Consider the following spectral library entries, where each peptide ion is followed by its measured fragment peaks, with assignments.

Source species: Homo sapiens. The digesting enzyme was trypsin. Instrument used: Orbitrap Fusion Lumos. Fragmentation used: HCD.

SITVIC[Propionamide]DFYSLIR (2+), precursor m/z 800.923
136.076; 36 [imm(Y)]
173.129; 42 [a2+]
175.119; 12 [y1+]
201.124; 32 [b2+]
237.124; 5
265.119; 9
284.161; 32 [b3-H2O+]
288.203; 7 [y2+]
302.172; 22 [b3+]
320.162; 11
322.141; 8
372.193; 9
383.230; 31 [b4-H2O+]
401.240; 10 [b4+]
401.290; 5 [y3+]
403.198; 5
421.211; 8
443.267; 6
471.261; 9
488.322; 9 [y4+]
548.358; 13
590.789; 12
616.276; 6
651.384; 7 [y5+]
661.439; 9
798.450; 21 [y6+]
913.477; 28 [y7+]
930.521; 5
968.487; 13
1010.586; 9
1083.511; 9
1087.524; 100 [y8+]
1090.564; 7
1091.567; 15
1180.563; 70
1194.615; 8
1200.608; 77 [y9+]
1281.613; 11
1299.674; 19 [y10+]
1400.719; 20 [y11+]
Estimated confidence: 90%

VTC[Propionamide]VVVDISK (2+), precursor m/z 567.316
120.081; 30
128.107; 17
129.102; 22 [y1-H2O+]
136.076; 21
147.059; 39
147.113; 16 [y1+]
159.113; 15
173.129; 51 [a2+]
193.097; 20
199.144; 14 [internal VV]
201.124; 46 [b2+]
234.145; 23 [y2+]
246.128; 27 [internal C[Propionamide]V-CO]
248.107; 13 [internal TC[Propionamide]-CO]
252.135; 16
270.146; 25
274.123; 17 [internal C[Propionamide]V]
276.102; 20 [internal TC[Propionamide]]
314.172; 11 [internal VVD]
347.230; 20 [y3+]
357.161; 24 [b3-H2O+]
369.216; 14
373.192; 15 [internal C[Propionamide]VV]
462.257; 27 [y4+]
467.258; 21 [y8++]
515.249; 13
517.783; 13 [y9++]
530.227; 12
561.325; 41 [y5+]
587.289; 11
660.394; 100 [y6+]
678.344; 16
689.382; 17
759.462; 82 [y7+]
802.464; 14
813.473; 19
912.452; 14
933.508; 92 [y8+]
1000.490; 17
1034.554; 24 [y9+]
Estimated confidence: 90%

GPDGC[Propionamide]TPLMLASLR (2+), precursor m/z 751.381
127.086; 9 [a2+]
129.101; 4
136.075; 5
155.080; 7 [b2+]
175.118; 11 [y1+]
201.122; 4 [internal SL]
213.086; 4 [internal PD]
270.107; 16 [b3+]
287.134; 5
326.170; 4
327.129; 8 [b4+]
344.155; 6
368.172; 3
375.235; 5 [y3+]
446.271; 10 [y4+]
479.188; 8
497.198; 4
501.176; 4 [b5+]
523.756; 6
559.355; 10 [y5+]
566.364; 3
584.214; 4 [b6-H2O+]
602.224; 3 [b6+]
690.387; 10 [y6+]
722.871; 4 [y13++]
742.390; 5
742.887; 5
803.480; 4 [y7+]
823.394; 5
900.534; 100 [y8+]
922.464; 3
949.461; 4
957.551; 6
1001.581; 40 [y9+]
1046.510; 15
1052.589; 5
1080.531; 6
1175.631; 12 [y10+]
1232.652; 18 [y11+]
1347.673; 14 [y12+]
Estimated confidence: 90%

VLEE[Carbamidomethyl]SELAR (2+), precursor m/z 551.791
110.071; 11
120.081; 18
129.102; 64
130.086; 21
136.076; 20
143.118; 10
147.113; 39
155.118; 12
175.119; 40 [y1+]
185.165; 60 [a2+]
213.160; 27 [b2+]
215.139; 32
218.150; 13
231.114; 14
242.187; 15
243.134; 34
246.156; 10 [y2+]
260.197; 15
272.172; 14
275.081; 10
298.104; 9
508.254; 10
534.283; 17
535.238; 10
542.773; 17
575.317; 42 [y5+]
603.334; 12
656.293; 13
711.369; 10
720.330; 12
727.444; 9
728.450; 18
739.355; 13
755.441; 14
756.390; 11
761.380; 40 [y6+]
827.398; 10
832.418; 20
890.423; 100 [y7+]
1003.506; 25 [y8+]
Estimated confidence: 90%